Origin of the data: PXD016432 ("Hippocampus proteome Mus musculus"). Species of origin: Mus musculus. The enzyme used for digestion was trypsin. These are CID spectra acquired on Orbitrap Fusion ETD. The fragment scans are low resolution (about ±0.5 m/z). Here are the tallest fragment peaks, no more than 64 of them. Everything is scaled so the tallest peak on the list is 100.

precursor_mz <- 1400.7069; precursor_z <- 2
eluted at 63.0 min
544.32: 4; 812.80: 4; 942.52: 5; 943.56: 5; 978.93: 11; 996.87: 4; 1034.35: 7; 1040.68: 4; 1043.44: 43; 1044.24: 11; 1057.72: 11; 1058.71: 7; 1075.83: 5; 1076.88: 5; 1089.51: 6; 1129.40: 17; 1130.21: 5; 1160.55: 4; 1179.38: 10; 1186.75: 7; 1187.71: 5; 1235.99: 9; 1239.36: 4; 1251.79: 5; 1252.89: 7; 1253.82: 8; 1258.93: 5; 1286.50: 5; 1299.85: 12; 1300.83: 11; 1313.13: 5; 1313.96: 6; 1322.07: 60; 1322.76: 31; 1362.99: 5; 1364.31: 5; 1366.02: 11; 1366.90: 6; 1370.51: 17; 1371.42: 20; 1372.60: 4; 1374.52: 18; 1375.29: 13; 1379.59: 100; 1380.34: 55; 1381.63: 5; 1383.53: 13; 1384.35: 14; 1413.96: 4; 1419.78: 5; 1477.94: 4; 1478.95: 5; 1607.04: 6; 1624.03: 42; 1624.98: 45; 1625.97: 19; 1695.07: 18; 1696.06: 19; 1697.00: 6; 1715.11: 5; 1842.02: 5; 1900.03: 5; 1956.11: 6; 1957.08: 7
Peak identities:
y(9) 1057.72
y(10) +E 1186.75
y(11) +L 1299.85
y(14) +PNI 1624.03
y(14)^2 812.80
y(15) +A 1695.07
y(16) +F 1842.02
y(18) +GG 1956.11
y(18)^2 978.93
y(19)^2 +E 1043.44
y(21)^2 +GD 1129.40
y(23)^2 +NV 1235.99
y(24)^2 +T 1286.50
y(25)^2 +A 1322.07
b(5) 544.32
y(9)-NH3 1040.68
y(14)-NH3 1607.04
b(10)-NH3 942.52
b(11)-NH3 1089.51
b(12)-NH3 1160.55
b(14)-H2O 1370.51
y(9)+i 1058.71
y(10)+i 1187.71
y(11)+i 1300.83
y(14)+i 1624.98
y(15)+i 1696.06
y(18)+i 1957.08
Peptide candidates:
  [+43.0058]-DATNVGDEGGFAPNILENKEALELLK	0.75
Precursor neutral mass: 2799.399 Da